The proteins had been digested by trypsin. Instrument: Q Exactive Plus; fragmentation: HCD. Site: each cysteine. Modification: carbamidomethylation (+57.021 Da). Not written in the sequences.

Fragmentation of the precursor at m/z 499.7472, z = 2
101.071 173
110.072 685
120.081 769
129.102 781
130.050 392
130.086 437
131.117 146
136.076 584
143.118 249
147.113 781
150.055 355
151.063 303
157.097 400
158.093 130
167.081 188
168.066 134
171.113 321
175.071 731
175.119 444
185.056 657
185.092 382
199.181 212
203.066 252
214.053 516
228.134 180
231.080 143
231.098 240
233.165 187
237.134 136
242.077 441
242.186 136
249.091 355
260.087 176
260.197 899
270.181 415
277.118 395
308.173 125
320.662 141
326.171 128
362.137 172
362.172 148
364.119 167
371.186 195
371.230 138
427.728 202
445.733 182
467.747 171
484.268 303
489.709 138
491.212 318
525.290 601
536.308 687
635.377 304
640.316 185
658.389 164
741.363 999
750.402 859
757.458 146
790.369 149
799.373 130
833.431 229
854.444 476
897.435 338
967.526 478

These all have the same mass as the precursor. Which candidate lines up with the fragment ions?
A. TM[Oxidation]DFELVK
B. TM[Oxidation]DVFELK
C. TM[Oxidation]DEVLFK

B, sequence TM[Oxidation]DVFELK.

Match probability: 0.99
Peak identities: {"y1": 147.113, "y2": 260.197, "y4": 536.308, "y5": 635.377, "y6": 750.402, "y7": 897.435, "b2": 249.091, "b3": 364.119, "y1-H2O": 129.102, "y1-NH3": 130.086, "y2-H2O": 242.186, "y3-H2O": 371.230, "b2-CH4SO": 185.092, "b2-H2O": 231.080, "p-CH4SO++": 467.747, "int. M[Oxidation]DV": 362.137, "int. DVF": 362.172, "int. DVFE": 491.212, "immonium F": 120.081}